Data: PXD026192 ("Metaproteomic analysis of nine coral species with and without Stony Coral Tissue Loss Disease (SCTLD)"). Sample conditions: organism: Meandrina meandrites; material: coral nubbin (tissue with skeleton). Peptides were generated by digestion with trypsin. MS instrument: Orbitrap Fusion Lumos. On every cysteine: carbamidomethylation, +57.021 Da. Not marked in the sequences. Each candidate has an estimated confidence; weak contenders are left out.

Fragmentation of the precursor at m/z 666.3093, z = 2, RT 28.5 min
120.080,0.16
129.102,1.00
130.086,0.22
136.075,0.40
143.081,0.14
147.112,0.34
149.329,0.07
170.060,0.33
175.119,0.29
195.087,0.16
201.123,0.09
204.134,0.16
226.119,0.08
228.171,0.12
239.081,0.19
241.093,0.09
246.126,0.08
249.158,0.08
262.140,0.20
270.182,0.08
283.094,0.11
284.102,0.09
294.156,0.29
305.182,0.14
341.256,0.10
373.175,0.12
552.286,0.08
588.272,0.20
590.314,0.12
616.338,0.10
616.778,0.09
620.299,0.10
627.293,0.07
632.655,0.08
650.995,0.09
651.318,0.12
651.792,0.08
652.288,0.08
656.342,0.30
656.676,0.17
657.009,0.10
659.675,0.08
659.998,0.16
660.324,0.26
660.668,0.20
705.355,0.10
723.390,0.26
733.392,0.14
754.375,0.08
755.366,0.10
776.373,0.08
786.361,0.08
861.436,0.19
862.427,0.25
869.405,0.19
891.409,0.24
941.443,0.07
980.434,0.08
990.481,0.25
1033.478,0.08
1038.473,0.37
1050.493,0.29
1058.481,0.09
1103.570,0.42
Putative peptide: VGHFDADSLQDK (confidence 90%)
PTMs: none | Theoretical neutral mass: 1330.6153 Da | Explained intensity: 33% | Bond coverage: 9 of 11 | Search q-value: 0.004
Ions assigned: {"y1": 147.112, "y2": 262.140, "y5": 590.314, "y6": 705.355, "y7": 776.373, "y8": 891.409, "y9": 1038.473, "y10^2": 588.272, "y11^2": 616.778, "b3": 294.156, "b6": 627.293, "y1-17": 130.086, "y3-17": 373.175, "a2": 129.102, "F immonium": 120.080}